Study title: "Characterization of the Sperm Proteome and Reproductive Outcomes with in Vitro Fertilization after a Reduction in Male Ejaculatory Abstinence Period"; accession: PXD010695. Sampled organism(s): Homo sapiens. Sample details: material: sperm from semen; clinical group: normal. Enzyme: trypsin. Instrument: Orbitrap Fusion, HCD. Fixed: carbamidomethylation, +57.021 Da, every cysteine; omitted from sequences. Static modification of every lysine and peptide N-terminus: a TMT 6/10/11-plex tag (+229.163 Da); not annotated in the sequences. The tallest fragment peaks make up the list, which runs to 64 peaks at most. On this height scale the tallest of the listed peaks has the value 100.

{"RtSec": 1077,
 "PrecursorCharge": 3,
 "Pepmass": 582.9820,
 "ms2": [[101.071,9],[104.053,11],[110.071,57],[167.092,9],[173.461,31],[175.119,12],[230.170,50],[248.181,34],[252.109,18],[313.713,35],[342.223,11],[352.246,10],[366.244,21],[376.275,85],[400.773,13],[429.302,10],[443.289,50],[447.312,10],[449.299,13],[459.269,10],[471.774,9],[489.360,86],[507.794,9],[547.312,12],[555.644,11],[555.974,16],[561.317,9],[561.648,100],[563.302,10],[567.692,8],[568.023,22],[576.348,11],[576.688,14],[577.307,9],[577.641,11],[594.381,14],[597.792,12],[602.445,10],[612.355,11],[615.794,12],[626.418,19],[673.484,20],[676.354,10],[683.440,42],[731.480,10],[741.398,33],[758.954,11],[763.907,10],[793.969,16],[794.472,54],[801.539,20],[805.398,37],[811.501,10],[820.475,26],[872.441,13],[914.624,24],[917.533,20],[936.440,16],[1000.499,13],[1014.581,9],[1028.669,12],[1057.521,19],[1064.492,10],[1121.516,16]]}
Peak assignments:
561.648,precursor-CH4SO 3+
489.360,y2
376.275,y1
110.071,Imm-H
794.472,y5-NH3
230.170,tag ion
683.440,y4
805.398,b5
313.713,y3 2+
741.398,b5-CH4SO
1057.521,b8-CH4SO
626.418,y3
936.440,b6
1121.516,b8
1000.499,b7-CH4SO
872.441,b6-CH4SO
547.312,b3
104.053,Imm-M
612.355,b4-CH4SO
342.223,y4 2+
577.641,precursor-NH3 3+ M+1
676.354,b4
1064.492,b7
811.501,y5
101.071,Imm-Q
577.307,precursor-NH3 3+
471.774,y6 2+
Likeliest peptide: AM[+15.9949]VEEMQGHLK 99%
Modifications: oxidation on M2 | Formula: C69[13C]8H129N17[15N]2O22S2 | Monoisotopic mass: 1745.9210 Da | Error: +1.8 ppm | Bond coverage: 8 of 10 | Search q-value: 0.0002 | Protein: Transducin beta-like protein 2 (TBL2, Q9Y4P3)
Likely interfering peptide: GKSPPPEFAK (3+, m/z 582.36): y2 447.312, y3 594.381, b3 731.480, y5 820.475, y6 917.533, y7 1014.581